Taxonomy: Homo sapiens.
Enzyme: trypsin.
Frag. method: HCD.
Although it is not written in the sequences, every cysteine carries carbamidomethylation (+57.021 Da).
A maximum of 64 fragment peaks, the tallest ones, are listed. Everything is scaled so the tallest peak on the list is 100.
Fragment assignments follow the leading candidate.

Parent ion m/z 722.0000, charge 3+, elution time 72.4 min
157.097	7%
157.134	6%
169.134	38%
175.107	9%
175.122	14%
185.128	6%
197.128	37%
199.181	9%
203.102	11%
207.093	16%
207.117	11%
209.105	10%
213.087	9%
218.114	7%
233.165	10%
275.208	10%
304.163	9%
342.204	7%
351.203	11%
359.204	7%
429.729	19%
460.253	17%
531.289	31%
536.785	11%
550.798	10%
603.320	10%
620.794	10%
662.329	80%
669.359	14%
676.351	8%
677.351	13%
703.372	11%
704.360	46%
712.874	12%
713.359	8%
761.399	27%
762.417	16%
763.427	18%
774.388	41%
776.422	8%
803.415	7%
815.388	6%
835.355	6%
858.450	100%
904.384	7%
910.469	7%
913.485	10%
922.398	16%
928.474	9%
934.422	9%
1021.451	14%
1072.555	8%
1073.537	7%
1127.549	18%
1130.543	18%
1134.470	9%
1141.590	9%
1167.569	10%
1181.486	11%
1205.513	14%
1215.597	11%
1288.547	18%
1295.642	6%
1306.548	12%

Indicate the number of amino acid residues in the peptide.
The peptide is 21 residues long.

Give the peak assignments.
| m/z | ion |
|---|---|
| 175.12 | y1 +R |
| 359.20 | y3 +SP |
| 460.25 | y4 +T |
| 531.29 | y5 +A |
| 662.33 | y6 +M |
| 761.40 | y7 +V |
| 858.45 | y8 +P |
| 429.73 | y8++ |
| 203.10 | b2 +TT |
| 835.36 | b8 |
| 922.40 | b9 +S |
| 1134.47 | b11 +PD |
| 1205.51 | b12 +A |
| 1306.55 | b13 +T |
| 1127.55 | y11-H2O |
| 904.38 | b9-H2O |
| 1288.55 | b13-H2O |
| 175.11 | a2 |
| 169.13 | int PV-CO |
| 197.13 | int PV |
| 213.09 | int PD |

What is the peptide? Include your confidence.
TTSSFSHSSPDATPVMATSPR (0.99)

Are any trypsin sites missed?
Missed cleavages: none.

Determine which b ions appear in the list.
b2, b8, b9, b11, b12 and b13.